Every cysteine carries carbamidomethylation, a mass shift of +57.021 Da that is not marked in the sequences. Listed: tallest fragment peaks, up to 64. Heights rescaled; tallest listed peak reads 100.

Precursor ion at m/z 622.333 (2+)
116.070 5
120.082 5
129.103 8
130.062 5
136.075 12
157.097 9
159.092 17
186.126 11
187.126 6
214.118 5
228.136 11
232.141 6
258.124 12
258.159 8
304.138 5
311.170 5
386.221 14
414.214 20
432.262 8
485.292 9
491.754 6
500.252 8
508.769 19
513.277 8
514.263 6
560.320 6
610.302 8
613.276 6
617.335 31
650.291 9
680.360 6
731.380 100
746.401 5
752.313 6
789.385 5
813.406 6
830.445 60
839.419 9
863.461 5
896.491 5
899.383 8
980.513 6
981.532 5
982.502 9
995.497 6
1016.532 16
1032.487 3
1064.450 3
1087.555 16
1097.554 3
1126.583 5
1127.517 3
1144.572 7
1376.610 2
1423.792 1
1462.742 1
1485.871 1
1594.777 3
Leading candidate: GVAWVNGQSIGR [0.99]
Modifications: none; Matched intensity: 68%; Bonds covered: 8 of 11; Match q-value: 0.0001; Order not fixed by the main ion series: G1-V2, S9-I10, G11-R12
Annotation:
129.103: a2
157.097: b2
159.092: immonium W
186.126: internal VN-CO
214.118: internal VN
228.136: b3
232.141: y2
258.124: internal AW
386.221: a4
414.214: b4
432.262: y4
500.252: y9-NH3 2+
508.769: y9 2+
513.277: b5
560.320: y5
610.302: b6-NH3
617.335: y6
731.380: y7
813.406: y8-NH3
830.445: y8
995.497: b10-NH3
1016.532: y9
1087.555: y10

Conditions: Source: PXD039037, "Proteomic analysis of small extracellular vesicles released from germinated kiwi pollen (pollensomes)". Sample from Actinidia chinensis. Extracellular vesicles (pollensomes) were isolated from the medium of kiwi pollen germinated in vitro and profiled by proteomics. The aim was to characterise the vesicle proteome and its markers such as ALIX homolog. Sample details: material: extracellular vesicles from pollen; treatment: germinated pollen; medium: germination medium (10% sucrose, boric acid, calcium nitrate). enzyme=trypsin. Instrument | TripleTOF 6600.